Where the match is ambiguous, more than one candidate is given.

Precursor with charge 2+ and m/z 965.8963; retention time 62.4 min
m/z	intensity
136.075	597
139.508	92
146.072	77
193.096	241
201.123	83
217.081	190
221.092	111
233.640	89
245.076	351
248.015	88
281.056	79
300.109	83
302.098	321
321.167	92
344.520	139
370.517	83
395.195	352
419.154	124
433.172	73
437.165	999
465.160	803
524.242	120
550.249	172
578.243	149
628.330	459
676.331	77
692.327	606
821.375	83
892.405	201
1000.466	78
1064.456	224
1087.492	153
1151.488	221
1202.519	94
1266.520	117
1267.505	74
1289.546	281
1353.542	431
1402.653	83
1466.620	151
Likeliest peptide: DEGYISDSGDAEPAETM[Oxidation]K
Posterior probability: 99%
Could also be: none close
Mods: oxidation on M17 | Intensity explained: 85% | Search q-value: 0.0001 | Source protein: Glycerol-3-phosphate acyltransferase (plsB, P58130) | Residues: 765-782 | Measured neutral mass: 1929.778 Da | Residues the ladder does not order: D1-E2, G9-D10, P13-A14, T16-K18
Peak assignments: imm Y 136.075, int. GY-CO 193.096, int. IS 201.123, a2 217.081, int. GY 221.092, b2 245.076, b3 302.098, y3 395.195, a4 437.165, b4 465.160, y4 524.242, a5 550.249, b5 578.243, y6-CH4SO 628.330, y6 692.327, y7 821.375, y8 892.405, y10 1064.456, y11-CH4SO 1087.492, y11 1151.488, y12-CH4SO 1202.519, y12 1266.520, y13-CH4SO 1289.546, y13 1353.542, y14 1466.620

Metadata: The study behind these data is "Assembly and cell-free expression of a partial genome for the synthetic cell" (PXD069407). A multicistronic plasmid carrying several genes relevant to a synthetic cell, forming a partial minimal genome, was expressed in the recombinant PURE cell-free system. Sample details: material: cell-free expression reaction (PURE system); time: 16 h at 37 °C; extract: tryptic digest. Proteins were digested with trypsin. For these measurements the instrument was Q Exactive.